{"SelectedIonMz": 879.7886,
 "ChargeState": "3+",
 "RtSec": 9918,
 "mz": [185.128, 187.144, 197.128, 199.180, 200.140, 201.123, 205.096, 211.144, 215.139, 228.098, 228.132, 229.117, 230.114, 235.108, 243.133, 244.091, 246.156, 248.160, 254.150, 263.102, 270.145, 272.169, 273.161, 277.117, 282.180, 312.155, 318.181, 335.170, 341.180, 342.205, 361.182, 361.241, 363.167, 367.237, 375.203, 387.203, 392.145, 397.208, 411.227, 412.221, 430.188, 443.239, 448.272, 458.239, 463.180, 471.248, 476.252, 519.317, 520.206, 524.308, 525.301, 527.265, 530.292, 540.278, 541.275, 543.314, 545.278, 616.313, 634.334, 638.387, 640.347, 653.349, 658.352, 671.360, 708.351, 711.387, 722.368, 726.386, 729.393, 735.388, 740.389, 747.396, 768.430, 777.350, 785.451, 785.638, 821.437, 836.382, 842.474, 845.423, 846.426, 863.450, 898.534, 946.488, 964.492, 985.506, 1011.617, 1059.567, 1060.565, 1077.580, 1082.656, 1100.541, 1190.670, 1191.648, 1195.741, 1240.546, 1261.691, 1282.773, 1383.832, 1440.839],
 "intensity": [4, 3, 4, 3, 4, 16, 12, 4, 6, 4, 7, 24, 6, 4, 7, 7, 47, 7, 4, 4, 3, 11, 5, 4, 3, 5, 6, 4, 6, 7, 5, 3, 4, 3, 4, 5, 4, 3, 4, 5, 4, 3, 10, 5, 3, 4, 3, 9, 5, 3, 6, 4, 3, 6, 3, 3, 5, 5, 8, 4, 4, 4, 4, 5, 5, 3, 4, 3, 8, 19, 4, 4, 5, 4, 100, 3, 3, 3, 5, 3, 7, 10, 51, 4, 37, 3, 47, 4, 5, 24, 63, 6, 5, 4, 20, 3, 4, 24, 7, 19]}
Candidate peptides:
1. VELESLSVQDFEAILTQTDASLTK 0.99
Modified residues: none
Elemental formula: C115H189N27O43
Monoisotopic mass: 2636.3433 Da
Intensity explained: 27%
Backbone bonds with an ion: 17 of 23
Residues whose order the peaks leave open: V1-E2, S5-L6, S7-Q9, F11-E12, T23-K24
Marked peaks:
- 248.16: y_2
- 361.24: y_3
- 448.27: y_4
- 519.32: y_5
- 634.33: y_6
- 735.39: y_7
- 863.45: y_8
- 964.49: y_9
- 1077.58: y_10
- 1190.67: y_11
- 1261.69: y_12
- 229.12: b_2
- 342.21: b_3
- 471.25: b_4
- 671.36: b_6
- 985.51: b_9
- 1100.54: b_10
- 845.42: y_8-H2O
- 846.43: y_8-NH3
- 946.49: y_9-H2O
- 1059.57: y_10-H2O
- 1060.57: y_10-NH3
- 530.29: y_10-H2O²⁺
- 653.35: b_6-H2O
- 740.39: b_7-H2O
- 201.12: a_2
- 392.15: int. DFE
- 463.18: int. DFEA
- 520.21: int. QDFE
Probable co-eluting peptide: GFIGTSLALLPTILDAR (2+), giving b_2 205.10, y_2 246.16, b_3 318.18, y_3 361.18, b_4 375.20, b_5 476.25, y_7 785.45, y_8 898.53, y_9 1011.62, y_10 1082.66, y_11 1195.74, y_12 1282.77, y_14 1440.84

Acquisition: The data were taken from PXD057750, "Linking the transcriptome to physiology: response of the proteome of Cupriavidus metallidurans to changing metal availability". Species of origin: Cupriavidus metallidurans CH34. Sample conditions: medium: Tris-buffered mineral salt medium with sodium gluconate. Digest: trypsin. Fragmentation was carried out by HCD, with Orbitrap Exploris 480 as the instrument.